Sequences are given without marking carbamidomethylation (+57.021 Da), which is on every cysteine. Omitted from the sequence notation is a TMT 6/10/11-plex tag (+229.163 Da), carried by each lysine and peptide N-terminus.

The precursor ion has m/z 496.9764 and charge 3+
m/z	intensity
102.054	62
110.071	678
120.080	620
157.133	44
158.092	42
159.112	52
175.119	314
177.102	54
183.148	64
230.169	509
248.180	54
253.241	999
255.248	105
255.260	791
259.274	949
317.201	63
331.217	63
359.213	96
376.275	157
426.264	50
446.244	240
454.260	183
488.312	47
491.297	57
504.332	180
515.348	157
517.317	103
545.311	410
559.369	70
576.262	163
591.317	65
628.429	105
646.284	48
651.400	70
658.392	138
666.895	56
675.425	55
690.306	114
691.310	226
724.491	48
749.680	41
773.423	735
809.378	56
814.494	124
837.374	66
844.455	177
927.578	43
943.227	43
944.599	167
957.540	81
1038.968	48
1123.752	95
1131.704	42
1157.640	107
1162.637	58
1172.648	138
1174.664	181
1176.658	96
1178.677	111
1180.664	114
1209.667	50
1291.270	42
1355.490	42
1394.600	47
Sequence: ESVLDALKR 99%
Mods: only the fixed ones | Elemental formula: C60[13C]8H119N15[15N]2O19 | Calculated mass: 1487.9077 Da | Precursor mass error: -0.2 ppm | Intensity explained: 33% | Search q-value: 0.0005 | Organism: Mytilus galloprovincialis | Precursor neutral mass: 1487.907 Da | Order not shown by the fragments: none
Peak identities: immonium E (102.054), y1-NH3+ (158.092), y1+ (175.119), whole tag (230.169), a1+ (331.217), b1+ (359.213), b2+ (446.244), precursor-NH3+++ (491.297), y2-NH3+ (515.348), a3+ (517.317), b3+ (545.311), y3-NH3+ (628.429), b4+ (658.392), b5+ (773.423), y5-NH3+ (814.494), b6+ (844.455), y6-NH3+ (927.578), y6+ (944.599), b7+ (957.540)

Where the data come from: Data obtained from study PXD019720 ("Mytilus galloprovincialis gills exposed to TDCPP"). Species sampled: Mytilus galloprovincialis. Protein digestion was performed with trypsin. Instrument for these spectra: LTQ Orbitrap Elite.